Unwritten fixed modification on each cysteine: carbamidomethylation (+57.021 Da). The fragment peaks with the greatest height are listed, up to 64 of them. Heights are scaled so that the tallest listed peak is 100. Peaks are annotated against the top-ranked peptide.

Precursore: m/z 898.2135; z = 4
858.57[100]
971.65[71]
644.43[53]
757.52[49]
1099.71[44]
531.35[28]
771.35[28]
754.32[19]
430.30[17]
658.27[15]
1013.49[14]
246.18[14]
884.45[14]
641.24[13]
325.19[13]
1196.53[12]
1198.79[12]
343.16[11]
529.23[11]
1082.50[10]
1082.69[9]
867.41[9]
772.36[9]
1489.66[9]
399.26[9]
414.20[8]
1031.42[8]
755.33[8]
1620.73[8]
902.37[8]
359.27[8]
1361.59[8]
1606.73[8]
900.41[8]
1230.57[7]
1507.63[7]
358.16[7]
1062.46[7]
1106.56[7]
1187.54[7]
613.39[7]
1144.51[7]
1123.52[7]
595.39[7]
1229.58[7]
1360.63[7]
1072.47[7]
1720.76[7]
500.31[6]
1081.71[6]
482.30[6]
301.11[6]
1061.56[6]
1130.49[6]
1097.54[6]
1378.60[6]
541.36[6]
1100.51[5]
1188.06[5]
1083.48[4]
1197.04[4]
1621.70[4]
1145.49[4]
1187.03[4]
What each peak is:
246.18,y2 +VK
359.27,y3 +I
430.30,y4 +A
531.35,y5 +T
644.43,y6 +L
757.52,y7 +L
858.57,y8 +T
971.65,y9 +L
1099.71,y10 +Q
343.16,b3 +IDN
414.20,b4 +A
529.23,b5 +D
658.27,b6 +E
771.35,b7 +L
1100.51,b10 +LES
1081.71,y10-H2O
1082.69,y10-NH3
541.36,y10-H2O++
641.24,b6-NH3
754.32,b7-NH3
867.41,b8-NH3
1082.50,b10-H2O
1083.48,b10-NH3
1229.58,b11-H2O
1072.47,b19-H2O++
1187.03,b21-H2O++
301.11,DNA internal
358.16,DEL internal
399.26,LLTA internal
1187.54,b21-H2O++ M+1
1230.57,b11-H2O M+1
Ranking:
- IDNADELLESFLEGFHDESTQVQLTLLTAIVK with an M+1 precursor, probable, 85%
Molecular formula: C160H254N38O55
Matched intensity: 70%
Bonds covered: 15 of 31
Precursor neutral mass: 3588.825 Da (M+1 peak)

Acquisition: In terms of species, the sample is from Homo sapiens. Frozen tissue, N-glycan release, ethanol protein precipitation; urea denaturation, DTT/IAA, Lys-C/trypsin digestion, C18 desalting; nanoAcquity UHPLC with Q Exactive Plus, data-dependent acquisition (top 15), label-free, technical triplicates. Experimental condition: material: lung tissue; clinical group: lung adenocarcinoma tumor; method: nanoLC-MS/MS, Q Exactive Plus, data-dependent, label-free. Proteolysis was carried out with trypsin. MS2 fragmentation method: HCD.